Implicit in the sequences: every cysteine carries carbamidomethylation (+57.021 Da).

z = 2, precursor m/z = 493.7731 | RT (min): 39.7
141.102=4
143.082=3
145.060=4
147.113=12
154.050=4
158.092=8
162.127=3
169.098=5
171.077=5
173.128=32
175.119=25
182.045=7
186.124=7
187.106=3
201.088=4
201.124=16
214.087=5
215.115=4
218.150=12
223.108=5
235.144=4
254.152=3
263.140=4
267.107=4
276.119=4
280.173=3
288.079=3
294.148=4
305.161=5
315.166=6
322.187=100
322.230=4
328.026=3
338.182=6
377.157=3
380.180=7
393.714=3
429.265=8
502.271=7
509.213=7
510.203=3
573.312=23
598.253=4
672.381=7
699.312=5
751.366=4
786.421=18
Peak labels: 175.119 -> y1, 502.271 -> y4, 573.312 -> y5, 672.381 -> y6, 786.421 -> y7, 393.714 -> y7++, 201.124 -> b2, 315.166 -> b3, 158.092 -> y1-NH3, 173.128 -> a2
Likeliest peptide: SLNVAQQAR
Probability: 99%
Competing matches: n/a
Modified residues: none | Elemental formula: C40H71N15O14 | Error: +1.2 ppm | Bonds covered: 5 of 8 | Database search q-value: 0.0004 | Species: Rattus norvegicus | Order not fixed by the main ion series: S1-L2, Q6-A8

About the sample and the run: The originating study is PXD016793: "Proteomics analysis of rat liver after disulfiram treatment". Material from Rattus norvegicus was analysed. The protease here was trypsin. For these measurements the instrument was Q Exactive and fragmentation was done by HCD.